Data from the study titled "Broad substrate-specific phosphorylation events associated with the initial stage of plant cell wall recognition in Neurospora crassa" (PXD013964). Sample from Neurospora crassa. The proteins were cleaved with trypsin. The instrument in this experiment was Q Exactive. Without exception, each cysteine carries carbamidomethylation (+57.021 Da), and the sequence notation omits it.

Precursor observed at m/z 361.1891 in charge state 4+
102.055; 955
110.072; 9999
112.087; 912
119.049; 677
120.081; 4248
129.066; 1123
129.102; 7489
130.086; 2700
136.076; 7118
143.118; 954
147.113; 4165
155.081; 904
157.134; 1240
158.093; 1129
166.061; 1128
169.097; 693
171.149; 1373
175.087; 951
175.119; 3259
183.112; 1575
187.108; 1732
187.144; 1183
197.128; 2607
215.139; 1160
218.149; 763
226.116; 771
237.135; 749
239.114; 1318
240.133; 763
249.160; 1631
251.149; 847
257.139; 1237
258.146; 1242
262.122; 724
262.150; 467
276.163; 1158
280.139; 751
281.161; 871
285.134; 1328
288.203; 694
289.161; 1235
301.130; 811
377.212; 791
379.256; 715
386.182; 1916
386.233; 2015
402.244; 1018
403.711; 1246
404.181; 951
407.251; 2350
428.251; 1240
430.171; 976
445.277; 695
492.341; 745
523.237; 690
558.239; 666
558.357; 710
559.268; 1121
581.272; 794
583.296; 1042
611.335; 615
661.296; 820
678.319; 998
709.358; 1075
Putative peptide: THFHIPYRENK (firm)
Chemical formula: C66H96N20O17 | Calculated monoisotopic mass: 1440.7262 Da | Explained intensity: 46% | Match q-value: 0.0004 | From protein: non-specific serine/threonine protein kinase (ck-1a, V5IQ40) | Location: 164-174 | Protein's organism: Neurospora crassa | Measured neutral mass: 1440.727 Da
Assignments: 102.055 Imm-E, 110.072 Imm-H, 112.087 Imm-R-NH3, 120.081 Imm-F, 129.102 y1-H2O+, 130.086 y1-NH3+, 136.076 Imm-Y, 147.113 y1+, 175.087 b4+++, 239.114 b2+, 262.122 b4++, 386.182 b3+, 403.711 y6++, 523.237 b4+, 709.358 y5+